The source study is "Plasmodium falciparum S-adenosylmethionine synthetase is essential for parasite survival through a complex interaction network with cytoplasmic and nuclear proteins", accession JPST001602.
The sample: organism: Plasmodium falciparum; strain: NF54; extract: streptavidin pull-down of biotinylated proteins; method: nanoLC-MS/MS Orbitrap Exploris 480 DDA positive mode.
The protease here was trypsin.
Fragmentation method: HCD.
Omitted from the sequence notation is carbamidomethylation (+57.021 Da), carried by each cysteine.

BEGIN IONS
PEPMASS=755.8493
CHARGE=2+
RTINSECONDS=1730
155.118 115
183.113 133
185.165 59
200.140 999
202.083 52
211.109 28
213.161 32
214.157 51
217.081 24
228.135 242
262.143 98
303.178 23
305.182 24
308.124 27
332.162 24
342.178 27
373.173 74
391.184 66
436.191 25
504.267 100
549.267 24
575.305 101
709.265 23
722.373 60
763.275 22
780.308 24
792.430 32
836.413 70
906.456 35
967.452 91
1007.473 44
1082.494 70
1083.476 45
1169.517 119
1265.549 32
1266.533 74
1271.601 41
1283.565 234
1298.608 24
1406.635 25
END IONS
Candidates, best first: {"NINSDMNFALEDK": "99%"}
Modifications: none
Monoisotopic mass: 1509.6770 Da
Mass error: +4.7 ppm
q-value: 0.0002
Measured neutral mass: 1509.684 Da
Ions assigned: a2 (200.140); int NS (202.083); b2-NH3 (211.109); b2 (228.135); y2 (262.143); b3 (342.178); y3-H2O (373.173); y3 (391.184); y4 (504.267); y5 (575.305); y6 (722.373); y7 (836.413); y8 (967.452); y9 (1082.494); y10 (1169.517); y11-H2O (1265.549); y11-NH3 (1266.533); y11 (1283.565)